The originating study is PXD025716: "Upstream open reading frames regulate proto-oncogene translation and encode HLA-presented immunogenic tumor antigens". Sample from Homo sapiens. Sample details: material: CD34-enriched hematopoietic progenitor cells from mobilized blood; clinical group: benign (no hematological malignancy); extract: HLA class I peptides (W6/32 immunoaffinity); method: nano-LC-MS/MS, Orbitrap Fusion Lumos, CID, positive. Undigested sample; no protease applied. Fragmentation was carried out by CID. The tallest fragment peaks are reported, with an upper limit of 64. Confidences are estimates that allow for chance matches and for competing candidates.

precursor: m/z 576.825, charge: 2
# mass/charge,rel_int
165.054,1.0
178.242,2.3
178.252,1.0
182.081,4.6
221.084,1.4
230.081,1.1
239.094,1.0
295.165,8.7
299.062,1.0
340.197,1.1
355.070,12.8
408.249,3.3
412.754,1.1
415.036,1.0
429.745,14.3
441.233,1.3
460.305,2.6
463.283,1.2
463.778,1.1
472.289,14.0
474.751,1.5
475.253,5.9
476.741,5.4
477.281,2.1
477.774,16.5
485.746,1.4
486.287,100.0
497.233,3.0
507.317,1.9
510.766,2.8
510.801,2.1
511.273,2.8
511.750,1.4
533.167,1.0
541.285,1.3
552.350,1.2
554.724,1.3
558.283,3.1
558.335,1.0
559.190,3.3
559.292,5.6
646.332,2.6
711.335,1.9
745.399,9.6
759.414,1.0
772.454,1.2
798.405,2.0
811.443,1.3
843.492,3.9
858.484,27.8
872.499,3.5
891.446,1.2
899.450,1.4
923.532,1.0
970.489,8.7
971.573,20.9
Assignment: IRDNFVIIY 55%; FRNVEVLIY 35%
Observed mass: 1151.635 Da
Matched peaks, taking the likeliest candidate: 486.287 [b8²⁺] | 858.484 [b7] | 971.573 [b8] | 477.774 [b8-NH3²⁺] | 429.745 [b7²⁺] | 745.399 [b6] | 295.165 [y2] | 182.081 [y1] | 408.249 [y3] | 511.273 [y8-H2O²⁺] | 646.332 [b5] | 477.281 [b8-H2O²⁺] | 507.317 [y4]